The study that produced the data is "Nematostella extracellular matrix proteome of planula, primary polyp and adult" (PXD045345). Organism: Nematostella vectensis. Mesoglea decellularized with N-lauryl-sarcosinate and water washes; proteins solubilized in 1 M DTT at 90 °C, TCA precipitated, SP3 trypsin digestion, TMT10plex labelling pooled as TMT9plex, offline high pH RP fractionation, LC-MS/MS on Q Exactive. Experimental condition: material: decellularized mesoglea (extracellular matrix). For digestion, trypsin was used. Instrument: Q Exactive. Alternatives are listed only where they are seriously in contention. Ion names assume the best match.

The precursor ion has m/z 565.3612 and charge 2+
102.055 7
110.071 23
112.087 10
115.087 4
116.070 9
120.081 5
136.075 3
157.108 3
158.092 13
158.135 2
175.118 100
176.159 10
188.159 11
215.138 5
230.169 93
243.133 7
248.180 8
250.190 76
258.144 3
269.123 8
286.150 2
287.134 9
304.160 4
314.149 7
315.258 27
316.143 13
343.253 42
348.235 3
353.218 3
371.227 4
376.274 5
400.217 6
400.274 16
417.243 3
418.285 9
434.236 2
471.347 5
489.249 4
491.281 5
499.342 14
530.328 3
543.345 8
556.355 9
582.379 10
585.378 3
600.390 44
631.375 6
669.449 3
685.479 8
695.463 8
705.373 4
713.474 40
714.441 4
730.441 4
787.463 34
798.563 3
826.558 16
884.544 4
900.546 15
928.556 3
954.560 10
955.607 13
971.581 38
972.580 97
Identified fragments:
m/z 175.118: y(1)+ +R
m/z 304.160: y(2)+ +E
m/z 417.243: y(3)+ +I
m/z 530.328: y(4)+ +I
m/z 631.375: y(5)+ +T
m/z 730.441: y(6)+ +V
m/z 787.463: y(7)+ +G
m/z 343.253: b(1)+ +[TMT6plex]-L
m/z 400.274: b(2)+ +G
m/z 499.342: b(3)+ +V
m/z 600.390: b(4)+ +T
m/z 713.474: b(5)+ +I
m/z 826.558: b(6)+ +I
m/z 955.607: b(7)+ +E
m/z 157.108: y(1)-H2O+
m/z 158.092: y(1)-NH3+
m/z 286.150: y(2)-H2O+
m/z 287.134: y(2)-NH3+
m/z 400.217: y(3)-NH3+
m/z 582.379: b(4)-H2O+
m/z 695.463: b(5)-H2O+
m/z 315.258: a(1)+
m/z 471.347: a(3)+
m/z 685.479: a(5)+
m/z 798.563: a(6)+
m/z 556.355: precursor-H2O++
m/z 215.138: TI internal
m/z 243.133: IE internal
m/z 258.144: GVT internal
m/z 371.227: GVTI internal
m/z 102.055: E immonium
m/z 112.087: R-NH3 immonium
m/z 230.169: tag ion
Candidate: [TMT6plex]-LGVTIIER
Match probability: 99%
Could also be: nothing close
Chemical formula: C48[13C]4H93N12[15N]O14; Calculated mass: 1128.7069 Da; Precursor error: +0.8 ppm; Explained intensity: 59%; Protein match: Arginine--tRNA ligase, cytoplasmic (NEMVEDRAFT_v1g229489, A7S644); Protein positions: 254-261; Protein's organism: Nematostella vectensis